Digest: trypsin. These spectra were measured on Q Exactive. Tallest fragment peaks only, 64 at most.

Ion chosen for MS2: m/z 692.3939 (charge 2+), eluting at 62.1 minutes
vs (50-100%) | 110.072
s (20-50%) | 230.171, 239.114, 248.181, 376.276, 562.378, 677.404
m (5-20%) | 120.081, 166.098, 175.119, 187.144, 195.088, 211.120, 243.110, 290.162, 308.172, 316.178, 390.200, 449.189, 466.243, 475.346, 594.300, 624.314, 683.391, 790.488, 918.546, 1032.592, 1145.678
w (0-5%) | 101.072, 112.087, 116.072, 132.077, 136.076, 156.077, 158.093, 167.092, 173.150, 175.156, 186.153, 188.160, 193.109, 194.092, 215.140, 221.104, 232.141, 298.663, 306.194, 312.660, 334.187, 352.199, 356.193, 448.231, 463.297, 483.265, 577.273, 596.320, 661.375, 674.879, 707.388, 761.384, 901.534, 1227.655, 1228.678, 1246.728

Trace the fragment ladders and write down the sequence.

Precursor neutral mass is 1382.773 Da (m/z 692.3939, charge state 2+).

From the C-terminus, the y series, with water plus one proton (19.018) as its origin:
y1 376.276: +357.258 = K(+229.16)
y2 475.346: +99.070 = V
y3 562.378: +87.032 = S
y4 677.404: +115.026 = D
y5 790.488: +113.084 = L/I
y6 918.546: +128.058 = Q
y7 1032.592: +114.046 = N
y8 1145.678: +113.086 = L/I
y9 1246.728: +101.050 = T
Between the last y ion and the whole peptide (MH+): 137.05 = H

With a proton (1.007) as the starting point, the b ladder from the N-terminus reads:
b2 239.114: +238.107 = maybe H + T; order not shown
b3 352.199: +113.085 = L/I
b4 466.243: +114.044 = N
b5 594.300: +128.057 = Q
b6 707.388: +113.088 = L/I

Peptide: HTLNQIDSVK[+229.1629] | calculated mass: 1382.772 Da. The steps do not tell L from I, so the letters chosen there are not shown by the ladders.

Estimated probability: 0.99
Marked peaks:
immonium Q	101.072
immonium H	110.072
internal-TL-28	187.144
a_2	211.120
internal-TL	215.140
b_2-18	221.104
cleaved tag	230.171
b_2	239.114
internal-NQ	243.110
b_3-18	334.187
b_3	352.199
internal-LNQ	356.193
y_1	376.276
b_4-18	448.231
b_4	466.243
y_2	475.346
y_3	562.378
b_5-17	577.273
b_5	594.300
y_4	677.404
parent-18^2	683.391
b_6	707.388
y_5	790.488
y_6	918.546
y_7	1032.592
y_8	1145.678
y_9	1246.728